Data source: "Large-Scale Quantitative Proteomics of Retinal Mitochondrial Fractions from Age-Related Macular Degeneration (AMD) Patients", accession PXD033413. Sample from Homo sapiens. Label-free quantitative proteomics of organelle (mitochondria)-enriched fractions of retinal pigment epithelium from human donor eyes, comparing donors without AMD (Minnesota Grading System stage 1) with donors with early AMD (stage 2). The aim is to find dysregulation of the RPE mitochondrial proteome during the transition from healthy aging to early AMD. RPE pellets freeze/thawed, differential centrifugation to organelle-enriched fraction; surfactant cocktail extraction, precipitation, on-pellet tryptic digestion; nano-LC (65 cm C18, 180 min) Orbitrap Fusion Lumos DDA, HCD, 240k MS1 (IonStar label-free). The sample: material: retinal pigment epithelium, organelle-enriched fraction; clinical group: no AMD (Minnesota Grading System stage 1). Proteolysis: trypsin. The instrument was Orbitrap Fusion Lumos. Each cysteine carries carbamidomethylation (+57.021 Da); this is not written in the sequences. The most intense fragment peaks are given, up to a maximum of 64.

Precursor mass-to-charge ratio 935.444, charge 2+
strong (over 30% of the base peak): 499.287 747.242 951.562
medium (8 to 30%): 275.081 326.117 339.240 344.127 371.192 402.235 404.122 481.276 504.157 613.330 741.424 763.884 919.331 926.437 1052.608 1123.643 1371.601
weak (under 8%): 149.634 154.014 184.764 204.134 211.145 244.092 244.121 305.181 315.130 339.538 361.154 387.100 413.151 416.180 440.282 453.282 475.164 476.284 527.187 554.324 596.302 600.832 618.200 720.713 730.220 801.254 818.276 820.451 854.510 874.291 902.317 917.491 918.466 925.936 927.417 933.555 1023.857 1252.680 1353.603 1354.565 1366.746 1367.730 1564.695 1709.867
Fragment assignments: no ion series assigned
Rank 1: none found
Neutral mass: 1868.873 Da